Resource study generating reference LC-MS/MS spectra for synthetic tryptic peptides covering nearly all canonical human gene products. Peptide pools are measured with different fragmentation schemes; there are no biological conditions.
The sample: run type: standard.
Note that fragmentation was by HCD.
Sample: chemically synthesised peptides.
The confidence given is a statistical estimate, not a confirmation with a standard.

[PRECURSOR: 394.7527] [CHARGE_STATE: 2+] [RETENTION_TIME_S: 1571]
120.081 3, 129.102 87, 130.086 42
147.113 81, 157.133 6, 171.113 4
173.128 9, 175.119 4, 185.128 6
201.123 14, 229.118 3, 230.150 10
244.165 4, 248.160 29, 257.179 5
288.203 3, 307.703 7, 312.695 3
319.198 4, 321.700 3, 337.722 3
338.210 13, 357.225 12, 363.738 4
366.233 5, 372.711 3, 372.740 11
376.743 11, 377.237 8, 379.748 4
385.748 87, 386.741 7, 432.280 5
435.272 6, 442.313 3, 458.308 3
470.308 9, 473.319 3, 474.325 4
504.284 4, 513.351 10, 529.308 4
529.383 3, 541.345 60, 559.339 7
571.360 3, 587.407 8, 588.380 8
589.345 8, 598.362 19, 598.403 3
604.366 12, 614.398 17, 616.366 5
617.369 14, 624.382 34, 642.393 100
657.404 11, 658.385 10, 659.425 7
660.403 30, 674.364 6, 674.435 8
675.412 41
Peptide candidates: {"LSRLATK": "very strong"}
Modifications: none; Elemental formula: C34H65N11O10; Calculated mass: 787.4916 Da; Share of listed intensity explained: 75%; Cleavages seen: 6 of 6; Residues the ladder does not order: none
Explained peaks:
129.10 y1-H2O
130.09 y1-NH3
147.11 y1
157.13 int LA-CO
173.13 a2
185.13 int LA
201.12 b2
230.15 y2-H2O
248.16 y2
312.70 b6-H2O²⁺
319.20 y3
321.70 b6²⁺
338.21 y6²⁺
357.23 b3
385.75 prec-H2O²⁺
432.28 y4
442.31 a4
470.31 b4
513.35 a5
541.35 b5
571.36 y5-NH3
588.38 y5
614.40 a6
624.38 b6-H2O
642.39 b6
657.40 y6-H2O
658.39 y6-NH3
675.41 y6